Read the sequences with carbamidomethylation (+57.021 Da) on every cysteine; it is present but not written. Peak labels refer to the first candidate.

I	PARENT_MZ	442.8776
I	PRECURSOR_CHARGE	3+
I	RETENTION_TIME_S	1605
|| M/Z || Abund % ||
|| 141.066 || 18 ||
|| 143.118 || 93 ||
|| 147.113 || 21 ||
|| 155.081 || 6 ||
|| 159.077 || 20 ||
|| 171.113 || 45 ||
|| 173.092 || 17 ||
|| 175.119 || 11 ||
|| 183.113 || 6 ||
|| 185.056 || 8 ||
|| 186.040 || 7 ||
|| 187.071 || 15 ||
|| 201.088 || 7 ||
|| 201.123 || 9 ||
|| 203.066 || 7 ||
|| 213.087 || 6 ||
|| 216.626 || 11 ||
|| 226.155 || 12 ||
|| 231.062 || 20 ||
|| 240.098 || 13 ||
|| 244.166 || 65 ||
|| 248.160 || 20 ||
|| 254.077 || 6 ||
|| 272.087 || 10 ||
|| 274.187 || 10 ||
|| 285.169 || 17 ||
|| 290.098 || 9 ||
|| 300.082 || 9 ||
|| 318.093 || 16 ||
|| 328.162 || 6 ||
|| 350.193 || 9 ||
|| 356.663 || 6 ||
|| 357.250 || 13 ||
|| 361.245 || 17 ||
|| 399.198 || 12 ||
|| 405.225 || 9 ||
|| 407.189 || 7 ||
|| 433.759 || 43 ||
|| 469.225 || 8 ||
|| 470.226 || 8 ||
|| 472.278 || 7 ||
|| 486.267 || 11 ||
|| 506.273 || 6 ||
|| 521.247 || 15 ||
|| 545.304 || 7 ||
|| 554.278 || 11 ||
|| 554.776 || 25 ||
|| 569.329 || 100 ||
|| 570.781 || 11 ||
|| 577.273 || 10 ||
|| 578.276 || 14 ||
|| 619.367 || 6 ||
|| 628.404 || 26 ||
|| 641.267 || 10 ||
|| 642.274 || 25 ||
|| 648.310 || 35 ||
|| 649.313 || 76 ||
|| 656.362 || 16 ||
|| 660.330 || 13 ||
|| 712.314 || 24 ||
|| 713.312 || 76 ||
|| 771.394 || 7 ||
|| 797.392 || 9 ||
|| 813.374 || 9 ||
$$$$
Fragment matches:
mz,ion
244.166,y_2
147.113,y_1
159.077,a_2
187.071,b_2
521.247,y_9^2
226.155,y_2-H2O
570.781,y_10^2
813.374,y_7
407.189,y_7^2
356.663,y_6^2
Sequence: GEVDLTHDSEPK (0.99)
Share of listed intensity explained: 15%; Cleavages seen: 6 of 11; From protein: Nucleotide triphosphate diphosphatase NUDT15 (NUDT15, A0AAA9T5E4); Location: 99-110; Species: Bos taurus
Likely co-fragmented peptide: DDSPDLPK, 2+, precursor 443.71. Ions: b_2 231.062, b_3 318.093, y_3 357.250, y_4 472.278, y_5 569.329, y_6 656.362, y_7 771.394

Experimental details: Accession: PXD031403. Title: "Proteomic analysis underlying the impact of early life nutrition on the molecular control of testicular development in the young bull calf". Species of origin: Bos taurus. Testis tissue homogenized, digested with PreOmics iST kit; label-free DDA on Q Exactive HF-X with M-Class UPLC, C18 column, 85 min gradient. Experimental condition: material: testes parenchyma. Digestion: trypsin. For these spectra the fragmentation method was HCD.